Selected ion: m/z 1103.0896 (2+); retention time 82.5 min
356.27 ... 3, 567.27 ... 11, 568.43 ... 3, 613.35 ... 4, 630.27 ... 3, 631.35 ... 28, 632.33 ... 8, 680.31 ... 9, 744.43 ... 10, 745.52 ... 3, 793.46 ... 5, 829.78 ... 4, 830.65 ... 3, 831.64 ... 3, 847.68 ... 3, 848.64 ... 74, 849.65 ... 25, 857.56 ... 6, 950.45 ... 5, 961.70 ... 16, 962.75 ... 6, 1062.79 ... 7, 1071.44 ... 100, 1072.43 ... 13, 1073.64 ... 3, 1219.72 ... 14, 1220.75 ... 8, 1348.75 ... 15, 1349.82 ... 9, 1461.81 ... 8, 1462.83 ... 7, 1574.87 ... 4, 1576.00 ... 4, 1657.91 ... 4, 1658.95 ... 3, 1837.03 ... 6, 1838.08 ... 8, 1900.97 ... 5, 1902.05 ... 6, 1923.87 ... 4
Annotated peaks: 848.64 y5, 961.70 y6, 1219.72 y8, 1348.75 y9, 1461.81 y10, 1574.87 y11, 356.27 b3, 631.35 b5, 744.43 b6, 857.56 b7, 613.35 b5-H2O, 632.33 b5 13C, 745.52 b6 13C, 849.65 y5 13C, 962.75 y6 13C, 1220.75 y8 13C, 1349.82 y9 13C, 1462.83 y10 13C, 1576.00 y11 13C
Candidate: (ac)-AELQM(ox)LLEEEIPSGK(itraq8)R
ID confidence: 90%
Chemical formula: C88[13C]7H161N24[15N]O32S | Calculated monoisotopic mass: 2204.1665 Da | Mass error: -0.9 ppm | Backbone bonds with an ion: 7 of 15

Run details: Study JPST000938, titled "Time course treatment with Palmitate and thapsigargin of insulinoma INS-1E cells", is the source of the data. Sampled organism(s): Rattus rattus. Sample conditions: material: INS-1E insulinoma cells; strain: INS-1E. Protease: trypsin. MS2 spectra: CID, acquired on LTQ Orbitrap Velos. Expect fragment mass errors of up to 0.5 m/z.